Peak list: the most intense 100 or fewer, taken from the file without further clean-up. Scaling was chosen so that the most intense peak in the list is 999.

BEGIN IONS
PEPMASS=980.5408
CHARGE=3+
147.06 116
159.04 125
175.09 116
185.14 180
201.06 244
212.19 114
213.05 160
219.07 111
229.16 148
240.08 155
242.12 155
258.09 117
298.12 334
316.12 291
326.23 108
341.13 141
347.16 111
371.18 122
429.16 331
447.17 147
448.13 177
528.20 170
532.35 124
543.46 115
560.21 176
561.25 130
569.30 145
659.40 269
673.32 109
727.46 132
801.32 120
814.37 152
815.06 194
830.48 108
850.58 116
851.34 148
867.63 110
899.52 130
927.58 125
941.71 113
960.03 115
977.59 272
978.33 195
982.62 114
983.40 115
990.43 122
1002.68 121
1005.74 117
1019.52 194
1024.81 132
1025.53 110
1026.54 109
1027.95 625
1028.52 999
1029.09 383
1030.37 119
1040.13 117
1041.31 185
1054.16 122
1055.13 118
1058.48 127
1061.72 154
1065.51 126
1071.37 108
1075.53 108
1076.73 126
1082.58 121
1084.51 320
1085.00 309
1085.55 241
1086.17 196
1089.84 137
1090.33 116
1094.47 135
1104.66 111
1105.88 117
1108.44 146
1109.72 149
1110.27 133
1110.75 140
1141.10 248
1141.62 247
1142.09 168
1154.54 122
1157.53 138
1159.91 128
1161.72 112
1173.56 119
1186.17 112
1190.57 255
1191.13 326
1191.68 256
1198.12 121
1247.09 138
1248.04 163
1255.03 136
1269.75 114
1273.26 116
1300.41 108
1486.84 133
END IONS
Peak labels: [(147.06, "y1"), (347.16, "y3"), (448.13, "y4"), (1486.84, "y13"), (1028.52, "y18++"), (1084.51, "y19++"), (1141.10, "y20++"), (1191.13, "y21++"), (229.16, "b2"), (316.12, "b3"), (447.17, "b4"), (560.21, "b5"), (659.40, "b6"), (982.62, "b9"), (727.46, "b13++"), (1061.72, "b19++"), (258.09, "y2-H2O"), (298.12, "b3-H2O"), (429.16, "b4-H2O"), (201.06, "a2"), (801.32, "y14++ or y7-NH3"), (1247.09, "y22++ or b22++")]
Best candidate: DLSMIVLLPNEIDGLQKLEEKLTAEK (99%)
Modified residues: none; Precursor mass error: +2.3 ppm; Share of listed intensity explained: 30%

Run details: The analysed material came from Homo sapiens. The sample: material: cervical cytology cells (ThinPrep liquid-based sample); method: Orbitrap Fusion Lumos, DDA. Digest: trypsin. The fragment scans are low resolution (about ±0.5 m/z).